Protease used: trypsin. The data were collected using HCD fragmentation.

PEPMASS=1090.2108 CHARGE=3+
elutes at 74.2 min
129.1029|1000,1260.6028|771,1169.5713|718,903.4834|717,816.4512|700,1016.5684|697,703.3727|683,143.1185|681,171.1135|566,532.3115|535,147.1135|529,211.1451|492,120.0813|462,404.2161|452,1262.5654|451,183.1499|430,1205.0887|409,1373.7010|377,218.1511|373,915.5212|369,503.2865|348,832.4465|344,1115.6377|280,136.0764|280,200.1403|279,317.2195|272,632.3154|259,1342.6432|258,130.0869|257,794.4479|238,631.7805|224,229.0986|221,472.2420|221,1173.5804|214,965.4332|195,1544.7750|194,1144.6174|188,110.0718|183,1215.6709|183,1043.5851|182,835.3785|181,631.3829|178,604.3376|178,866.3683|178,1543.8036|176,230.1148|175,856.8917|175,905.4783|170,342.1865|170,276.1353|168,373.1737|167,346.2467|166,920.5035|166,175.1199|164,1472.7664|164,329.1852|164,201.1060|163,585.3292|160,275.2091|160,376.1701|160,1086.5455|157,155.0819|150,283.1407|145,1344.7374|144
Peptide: GIVDSLFQAPTGDGTHEAVLSSYEYVSQGLK
Match confidence: strong, 90%
Mods: none; Matched intensity: 44%; Cleavages seen: 16 of 30; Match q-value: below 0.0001; Precursor neutral mass: 3267.611 Da; Residues whose order the peaks leave open: G1-I2, V3-S5, F7-Q8, P10-E17, Y23-E24, S27-Q28, G29-L30
Marked peaks: {"110.0718": "Imm-H", "120.0813": "Imm-F", "129.1029": "y1-H2O", "130.0869": "y1-NH3", "136.0764": "Imm-Y", "143.1185": "a2", "147.1135": "y1", "171.1135": "b2", "317.2195": "y3", "472.2420": "b5", "532.3115": "y5", "585.3292": "b6", "631.3829": "y6", "794.4479": "y7", "905.4783": "y8-H2O", "1086.5455": "y9", "1169.5713": "y22++", "1173.5804": "y10", "1205.0887": "y23++", "1260.6028": "y11", "1342.6432": "y25++", "1373.7010": "y12", "1472.7664": "y13", "1543.8036": "y14"}